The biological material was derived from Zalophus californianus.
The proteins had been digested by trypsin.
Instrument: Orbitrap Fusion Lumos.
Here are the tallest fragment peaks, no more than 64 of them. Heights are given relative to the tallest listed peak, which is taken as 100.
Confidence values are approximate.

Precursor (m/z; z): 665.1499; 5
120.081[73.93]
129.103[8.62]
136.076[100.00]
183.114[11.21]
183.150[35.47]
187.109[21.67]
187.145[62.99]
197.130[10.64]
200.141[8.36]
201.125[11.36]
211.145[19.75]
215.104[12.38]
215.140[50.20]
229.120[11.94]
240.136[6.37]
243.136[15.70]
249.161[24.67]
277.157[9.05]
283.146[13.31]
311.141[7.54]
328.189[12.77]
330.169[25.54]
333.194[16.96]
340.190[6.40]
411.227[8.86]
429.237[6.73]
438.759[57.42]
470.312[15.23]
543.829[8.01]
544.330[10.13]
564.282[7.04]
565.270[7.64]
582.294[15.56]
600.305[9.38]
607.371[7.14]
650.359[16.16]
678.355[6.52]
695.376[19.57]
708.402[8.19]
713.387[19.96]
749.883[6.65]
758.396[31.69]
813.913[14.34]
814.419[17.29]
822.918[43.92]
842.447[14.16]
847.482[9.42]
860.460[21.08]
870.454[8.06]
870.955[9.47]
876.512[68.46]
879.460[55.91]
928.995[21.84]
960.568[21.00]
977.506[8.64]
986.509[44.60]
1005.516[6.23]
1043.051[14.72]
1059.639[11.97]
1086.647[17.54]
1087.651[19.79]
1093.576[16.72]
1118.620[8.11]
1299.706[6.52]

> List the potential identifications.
{"QVDLGSLFYLTLDVLETDCHVLTRKEWK": "99%"}

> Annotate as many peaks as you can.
[(333.194, "y2"), (847.482, "y6"), (960.568, "y7"), (1059.639, "y8"), (1299.706, "y10"), (650.359, "y10 2+"), (758.396, "y12 2+"), (822.918, "y13 2+"), (879.460, "y14 2+"), (928.995, "y15 2+"), (986.509, "y16 2+"), (1043.051, "y17 2+"), (1093.576, "y18 2+"), (870.454, "y21 3+"), (600.305, "b6"), (713.387, "b7"), (860.460, "b8"), (129.103, "y1-H2O"), (749.883, "y12-NH3 2+"), (813.913, "y13-H2O 2+"), (870.955, "y14-NH3 2+"), (977.506, "y16-H2O 2+"), (582.294, "b6-H2O"), (695.376, "b7-H2O"), (842.447, "b8-H2O"), (1005.516, "b9-H2O"), (200.141, "a2"), (183.114, "internal-SL-H2O"), (187.109, "internal-VD-CO"), (187.145, "internal-LT-CO"), (197.130, "internal-LT-H2O"), (201.125, "internal-SL"), (215.104, "internal-VD"), (215.140, "internal-LT"), (229.120, "internal-DL"), (243.136, "internal-LE"), (249.161, "internal-YL-CO"), (277.157, "internal-YL"), (283.146, "internal-FY-CO"), (311.141, "internal-FY"), (328.189, "internal-VDL"), (330.169, "internal-TLD"), (429.237, "internal-TLDV"), (470.312, "internal-VLTR"), (120.081, "F immonium"), (136.076, "Y immonium"), (814.419, "y13-H2O 2+ isotope")]